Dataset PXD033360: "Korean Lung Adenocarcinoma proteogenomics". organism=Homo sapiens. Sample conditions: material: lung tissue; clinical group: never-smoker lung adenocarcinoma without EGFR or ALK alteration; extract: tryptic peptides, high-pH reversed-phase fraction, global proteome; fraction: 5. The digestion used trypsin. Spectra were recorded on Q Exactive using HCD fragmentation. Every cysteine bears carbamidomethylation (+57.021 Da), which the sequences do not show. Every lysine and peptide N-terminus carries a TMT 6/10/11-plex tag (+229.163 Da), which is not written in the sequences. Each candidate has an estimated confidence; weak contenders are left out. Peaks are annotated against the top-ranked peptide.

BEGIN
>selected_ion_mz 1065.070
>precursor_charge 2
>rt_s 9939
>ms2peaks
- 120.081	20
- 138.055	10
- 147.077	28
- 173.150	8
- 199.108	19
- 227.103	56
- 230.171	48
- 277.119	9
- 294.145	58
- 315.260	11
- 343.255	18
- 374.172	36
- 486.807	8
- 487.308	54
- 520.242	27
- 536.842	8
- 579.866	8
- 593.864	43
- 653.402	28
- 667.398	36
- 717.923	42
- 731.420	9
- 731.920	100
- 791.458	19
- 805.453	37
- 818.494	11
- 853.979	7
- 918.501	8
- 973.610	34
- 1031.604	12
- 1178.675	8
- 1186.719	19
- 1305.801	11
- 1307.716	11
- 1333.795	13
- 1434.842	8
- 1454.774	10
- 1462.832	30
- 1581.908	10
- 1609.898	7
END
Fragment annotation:
  147.077 y1 +Q
  294.145 y2 +F
  520.242 y4 +PE
  343.255 b1 +L
  973.610 b5
  1186.719 b7 +VN
  593.864 b7++
  1333.795 b8 +F
  667.398 b8++
  1462.832 b9 +E
  731.920 b9++
  1609.898 b10 +F
  805.453 b10++
  853.979 b11++ +P
  918.501 b12++ +E
  277.119 y2-NH3
  315.260 a1
  1305.801 a8
  1434.842 a9
  1581.908 a10
  199.108 int PE-CO
  227.103 int PE
  374.172 int EFP
  120.081 F immonium
  230.171 tag ion
Ranking:
1. LTGKDVNFEFPEFQ (99%)
Formula: C94[13C]8H151N19[15N]2O28
Calculated mass: 2128.1247 Da
Share of listed intensity explained: 74%
Bonds covered: 9 of 13
Protein match: Small ribosomal subunit protein eS7 (RPS7, P62081)
Species: Homo sapiens
Precursor neutral mass: 2128.125 Da
Cleavage: one end was not made by the enzyme
Order not fixed by the main ion series: T2-D5, V6-N7